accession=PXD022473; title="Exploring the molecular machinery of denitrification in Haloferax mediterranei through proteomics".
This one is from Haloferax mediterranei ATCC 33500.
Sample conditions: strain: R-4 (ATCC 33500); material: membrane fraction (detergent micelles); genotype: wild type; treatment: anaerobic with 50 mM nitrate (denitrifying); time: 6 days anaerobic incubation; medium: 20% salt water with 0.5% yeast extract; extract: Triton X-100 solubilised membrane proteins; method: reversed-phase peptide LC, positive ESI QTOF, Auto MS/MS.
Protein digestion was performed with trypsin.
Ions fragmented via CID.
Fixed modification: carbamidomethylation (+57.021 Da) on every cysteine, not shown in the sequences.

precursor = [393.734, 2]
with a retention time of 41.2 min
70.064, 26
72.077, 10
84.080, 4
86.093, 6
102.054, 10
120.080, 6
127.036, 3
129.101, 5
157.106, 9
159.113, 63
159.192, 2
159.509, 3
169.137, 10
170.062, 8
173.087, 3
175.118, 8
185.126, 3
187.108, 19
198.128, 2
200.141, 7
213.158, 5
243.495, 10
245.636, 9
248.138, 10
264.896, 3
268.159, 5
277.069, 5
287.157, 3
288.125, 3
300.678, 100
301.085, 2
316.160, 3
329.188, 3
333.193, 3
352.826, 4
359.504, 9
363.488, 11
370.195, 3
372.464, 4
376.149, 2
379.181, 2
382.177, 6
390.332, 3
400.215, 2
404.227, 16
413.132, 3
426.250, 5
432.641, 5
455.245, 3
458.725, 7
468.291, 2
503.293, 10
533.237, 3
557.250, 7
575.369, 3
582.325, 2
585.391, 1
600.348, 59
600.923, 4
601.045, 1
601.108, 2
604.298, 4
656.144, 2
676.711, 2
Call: SVPVAWK (80%)
Observed mass: 785.453 Da
Identified fragments: immonium P (70.064) | immonium K-17 (84.080) | y(1)-18 (129.101) | a(2) (159.113) | b(2) (187.108) | y(5)^2 (300.678) | y(2)-17 (316.160) | y(2) (333.193) | y(3) (404.227) | y(4) (503.293) | y(5) (600.348)